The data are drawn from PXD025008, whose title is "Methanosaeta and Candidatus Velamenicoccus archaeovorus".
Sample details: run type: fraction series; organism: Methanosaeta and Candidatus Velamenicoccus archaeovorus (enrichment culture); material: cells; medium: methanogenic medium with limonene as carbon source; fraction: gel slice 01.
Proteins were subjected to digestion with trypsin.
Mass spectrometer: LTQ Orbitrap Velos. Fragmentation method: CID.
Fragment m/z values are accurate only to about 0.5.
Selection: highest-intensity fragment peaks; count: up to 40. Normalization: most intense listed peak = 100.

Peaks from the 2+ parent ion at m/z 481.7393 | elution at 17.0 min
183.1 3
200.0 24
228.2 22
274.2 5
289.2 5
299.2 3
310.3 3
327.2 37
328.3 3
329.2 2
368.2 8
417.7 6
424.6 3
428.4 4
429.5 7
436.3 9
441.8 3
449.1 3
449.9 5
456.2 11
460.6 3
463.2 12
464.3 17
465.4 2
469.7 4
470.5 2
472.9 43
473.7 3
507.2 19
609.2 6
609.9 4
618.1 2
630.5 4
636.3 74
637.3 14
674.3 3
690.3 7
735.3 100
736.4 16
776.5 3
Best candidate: NLVEAM[Oxidation]GGR, 0.99
Formula: C38H67N13O14S | Precursor error: -1.1 ppm | Stretches of unproven order: N1-L2, G7-R9
Peak assignments:
m/z 289.2: y3 +GGR
m/z 436.3: y4 +M[Oxidation]
m/z 507.2: y5 +A
m/z 636.3: y6 +E
m/z 735.3: y7 +V
m/z 368.2: y7++
m/z 228.2: b2 +NL
m/z 327.2: b3 +V
m/z 456.2: b4 +E
m/z 674.3: b6 +AM[Oxidation]
m/z 310.3: b3-NH3
m/z 200.0: a2
m/z 299.2: a3
m/z 472.9: prec-H2O++
m/z 637.3: y6 iso1
m/z 736.4: y7 iso1